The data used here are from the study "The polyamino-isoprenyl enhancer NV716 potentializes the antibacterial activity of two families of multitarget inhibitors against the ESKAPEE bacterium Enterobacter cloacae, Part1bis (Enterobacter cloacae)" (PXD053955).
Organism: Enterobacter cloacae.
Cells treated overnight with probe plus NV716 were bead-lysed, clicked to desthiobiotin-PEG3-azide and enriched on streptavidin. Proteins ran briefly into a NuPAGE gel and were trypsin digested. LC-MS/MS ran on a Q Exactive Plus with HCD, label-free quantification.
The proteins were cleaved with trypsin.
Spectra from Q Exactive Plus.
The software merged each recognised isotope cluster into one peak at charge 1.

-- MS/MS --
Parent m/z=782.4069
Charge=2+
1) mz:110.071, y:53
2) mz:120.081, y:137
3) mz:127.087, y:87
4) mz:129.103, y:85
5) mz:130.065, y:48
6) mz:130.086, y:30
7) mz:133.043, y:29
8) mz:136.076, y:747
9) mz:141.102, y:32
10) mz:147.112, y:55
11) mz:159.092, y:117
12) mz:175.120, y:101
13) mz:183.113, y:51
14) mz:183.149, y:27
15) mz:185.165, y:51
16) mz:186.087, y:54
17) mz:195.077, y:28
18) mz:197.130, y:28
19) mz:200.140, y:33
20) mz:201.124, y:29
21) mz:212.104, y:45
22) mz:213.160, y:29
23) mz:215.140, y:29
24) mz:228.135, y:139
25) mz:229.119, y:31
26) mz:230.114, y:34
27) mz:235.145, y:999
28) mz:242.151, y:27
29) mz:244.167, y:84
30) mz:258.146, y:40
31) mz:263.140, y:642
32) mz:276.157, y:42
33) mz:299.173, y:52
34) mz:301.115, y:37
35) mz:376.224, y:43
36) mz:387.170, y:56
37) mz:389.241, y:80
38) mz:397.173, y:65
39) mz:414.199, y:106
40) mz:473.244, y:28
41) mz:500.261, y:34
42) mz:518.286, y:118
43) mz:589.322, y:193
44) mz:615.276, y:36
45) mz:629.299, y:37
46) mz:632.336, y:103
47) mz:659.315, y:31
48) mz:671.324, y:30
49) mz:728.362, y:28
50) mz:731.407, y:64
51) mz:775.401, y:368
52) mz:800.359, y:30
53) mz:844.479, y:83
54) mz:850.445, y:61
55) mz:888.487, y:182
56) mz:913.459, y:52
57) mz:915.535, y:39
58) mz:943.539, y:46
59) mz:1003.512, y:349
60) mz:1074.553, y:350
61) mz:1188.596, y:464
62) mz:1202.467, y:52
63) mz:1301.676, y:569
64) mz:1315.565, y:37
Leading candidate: YVLNADIWAELEK
Reliability: high, 99%
PTMs: none
Elemental formula: C73H110N16O22
Monoisotopic mass: 1562.7981 Da
Precursor mass error: +0.8 ppm
Matched intensity: 79%
Backbone bonds with an ion: 11 of 12
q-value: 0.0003
Neutral mass: 1562.799 Da
Stretches of unproven order: Y1-V2
Assignments: 129.103 [y1-H2O]; 130.086 [y1-NH3]; 136.076 [imm Y]; 147.112 [y1]; 159.092 [imm W]; 185.165 [internal VL-CO]; 186.087 [internal NA]; 200.140 [internal LN-CO]; 201.124 [internal DI-CO]; 213.160 [internal VL]; 228.135 [internal LN]; 229.119 [internal DI]; 235.145 [a2]; 258.146 [y2-H2O]; 263.140 [b2]; 276.157 [y2]; 299.173 [internal LNA]; 301.115 [internal NAD]; 376.224 [b3]; 387.170 [internal WAE]; 389.241 [y3]; 414.199 [internal LNAD]; 473.244 [b4-NH3]; 518.286 [y4]; 589.322 [y5]; 775.401 [y6]; 888.487 [y7]; 1003.512 [y8]; 1074.553 [y9]; 1188.596 [y10]; 1301.676 [y11]